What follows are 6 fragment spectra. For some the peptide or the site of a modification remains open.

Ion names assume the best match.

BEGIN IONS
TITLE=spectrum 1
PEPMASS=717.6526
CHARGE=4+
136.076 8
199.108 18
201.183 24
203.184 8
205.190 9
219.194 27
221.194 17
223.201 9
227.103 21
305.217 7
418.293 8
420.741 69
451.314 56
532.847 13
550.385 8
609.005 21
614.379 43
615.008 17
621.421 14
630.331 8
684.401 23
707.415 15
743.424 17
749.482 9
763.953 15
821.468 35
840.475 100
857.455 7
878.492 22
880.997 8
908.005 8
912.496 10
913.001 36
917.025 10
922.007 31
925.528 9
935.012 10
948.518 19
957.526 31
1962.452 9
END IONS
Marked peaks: y1+ = 451.314, y2+ = 614.379, y3+ = 743.424, y4+ = 840.475, y4++ = 420.741, b1+ = 418.293, b4++ = 532.847, b7++ = 707.415, b8++ = 763.953, b9++ = 821.468, b10++ = 878.492, b11++ = 922.007, b12++ = 957.526, b11-H2O++ = 913.001, b12-H2O++ = 948.518, int(PE-CO) = 199.108, int(PE) = 227.103, imm(Y) = 136.076, tag ion = 305.217
Plausible peptides:
#1 [iTRAQ8plex]-LK[iTRAQ8plex]VDM[Oxidation]TTLDNSALPEYK[iTRAQ8plex] via the M+1 peak | high

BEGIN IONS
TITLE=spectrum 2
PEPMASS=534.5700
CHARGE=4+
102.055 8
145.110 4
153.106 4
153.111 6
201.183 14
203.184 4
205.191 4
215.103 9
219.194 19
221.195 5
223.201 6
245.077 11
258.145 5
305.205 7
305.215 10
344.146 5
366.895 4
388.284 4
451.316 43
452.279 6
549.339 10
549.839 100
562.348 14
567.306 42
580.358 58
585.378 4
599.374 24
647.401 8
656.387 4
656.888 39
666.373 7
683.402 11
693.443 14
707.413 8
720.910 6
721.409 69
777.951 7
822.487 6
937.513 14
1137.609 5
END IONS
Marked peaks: y1+ = 451.316, y2+ = 580.358, y3+ = 693.443, y4+ = 822.487, y5+ = 937.513, b1+ = 452.279, b2+ = 567.306, b3+ = 666.373, b4++ = 549.839, b5++ = 599.374, b6++ = 656.888, b7++ = 721.409, b8++ = 777.951, y2-H2O+ = 562.348, int(DV) = 215.103, int(DE) = 245.077, int(VDE) = 344.146, int(DVK[iTRAQ8plex]) = 647.401, imm(E) = 102.055, tag ion = 305.215
Plausible peptides:
#1 [iTRAQ8plex]-FDVK[iTRAQ8plex]VDEIEK[iTRAQ8plex] via the M+1 peak | high

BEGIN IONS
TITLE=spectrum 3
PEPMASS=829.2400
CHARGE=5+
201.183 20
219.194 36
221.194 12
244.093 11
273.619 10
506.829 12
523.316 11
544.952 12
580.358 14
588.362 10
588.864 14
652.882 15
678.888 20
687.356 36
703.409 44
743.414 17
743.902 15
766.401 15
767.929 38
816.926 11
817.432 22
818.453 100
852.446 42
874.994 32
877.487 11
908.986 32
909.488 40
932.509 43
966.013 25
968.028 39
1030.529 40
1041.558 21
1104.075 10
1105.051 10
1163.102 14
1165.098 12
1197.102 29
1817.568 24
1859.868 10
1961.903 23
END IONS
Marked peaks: y2+ = 580.358, y3++ = 506.829, y4++ = 588.362, y5++ = 652.882, y6++ = 703.409, y7++ = 767.929, y8++ = 818.453, y9++ = 874.994, y10++ = 932.509, y11++ = 968.028, b2+ = 523.316, b4+ = 766.401, b7++ = 678.888, b8++ = 743.414, b16++ = 1197.102, int(QD) = 244.093, y4++ isotope = 588.864
Plausible peptides:
#1 [iTRAQ8plex]-FAQDTGK[iTRAQ8plex]EMALNEYADLTETEYK[iTRAQ8plex]EK[iTRAQ8plex] via the M+1 peak | high

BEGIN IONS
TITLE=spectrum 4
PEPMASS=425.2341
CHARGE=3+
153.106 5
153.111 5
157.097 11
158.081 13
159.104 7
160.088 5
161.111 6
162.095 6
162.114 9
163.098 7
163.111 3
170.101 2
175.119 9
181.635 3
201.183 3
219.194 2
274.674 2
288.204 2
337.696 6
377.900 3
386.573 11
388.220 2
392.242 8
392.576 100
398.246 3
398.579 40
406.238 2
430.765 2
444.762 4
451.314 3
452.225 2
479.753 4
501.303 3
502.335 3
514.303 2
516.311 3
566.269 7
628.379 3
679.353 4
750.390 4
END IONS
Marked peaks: y1+ = 175.119, y2+ = 288.204, y4+ = 502.335, b1+ = 392.242, b2++ = 274.674, y6-H3PO4+ = 628.379, b4-H3PO4++ = 337.696, b5-H3PO4++ = 388.220, b6-H3PO4++ = 444.762, b7-H3PO4++ = 501.303, prec-H3PO4+++ = 392.576
Plausible peptides:
#1 [iTRAQ8plex]-SRGS[Phospho]TILR | fairly high
#2 [iTRAQ8plex]-S[Phospho]RGSTILR | very low
The peaks do not settle the modification site.

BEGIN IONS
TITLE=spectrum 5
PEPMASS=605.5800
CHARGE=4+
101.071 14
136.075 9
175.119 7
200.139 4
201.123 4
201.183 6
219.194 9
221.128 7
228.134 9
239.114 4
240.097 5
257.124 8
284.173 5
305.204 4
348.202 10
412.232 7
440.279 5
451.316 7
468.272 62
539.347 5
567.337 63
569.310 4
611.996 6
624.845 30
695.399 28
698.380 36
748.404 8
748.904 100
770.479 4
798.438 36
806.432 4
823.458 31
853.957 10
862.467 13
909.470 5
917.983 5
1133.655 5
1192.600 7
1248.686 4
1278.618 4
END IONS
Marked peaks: y1+ = 175.119, y3+ = 770.479, y6+ = 1133.655, y7+ = 1248.686, y7++ = 624.845, y8++ = 698.380, y9++ = 748.904, y10++ = 798.438, y11++ = 862.467, b1+ = 468.272, b2+ = 567.337, b3+ = 695.399, b4+ = 823.458, y11-NH3++ = 853.957, y12-NH3++ = 917.983, b4-NH3+ = 806.432, a1+ = 440.279, a2+ = 539.347, int(VQ-CO) = 200.139, int(VT) = 201.123, int(VQ) = 228.134, int(QQ) = 257.124, imm(Q) = 101.071, imm(Y) = 136.075
Plausible peptides:
#1 [iTRAQ8plex]-YVQQVTFDSYLYK[iTRAQ8plex]R via the M+1 peak | high

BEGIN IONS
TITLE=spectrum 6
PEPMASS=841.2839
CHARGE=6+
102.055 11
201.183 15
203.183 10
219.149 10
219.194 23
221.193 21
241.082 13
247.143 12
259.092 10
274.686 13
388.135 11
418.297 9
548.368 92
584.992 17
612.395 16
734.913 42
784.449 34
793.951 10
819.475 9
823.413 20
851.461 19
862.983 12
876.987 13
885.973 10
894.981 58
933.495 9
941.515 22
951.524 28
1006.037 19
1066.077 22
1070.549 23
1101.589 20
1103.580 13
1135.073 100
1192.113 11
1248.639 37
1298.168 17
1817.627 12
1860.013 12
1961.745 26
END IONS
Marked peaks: none made
Plausible peptides: none found

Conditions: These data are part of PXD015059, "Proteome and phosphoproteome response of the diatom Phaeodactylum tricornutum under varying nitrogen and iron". The sample was obtained from Phaeodactylum tricornutum. Run on LTQ Orbitrap Velos.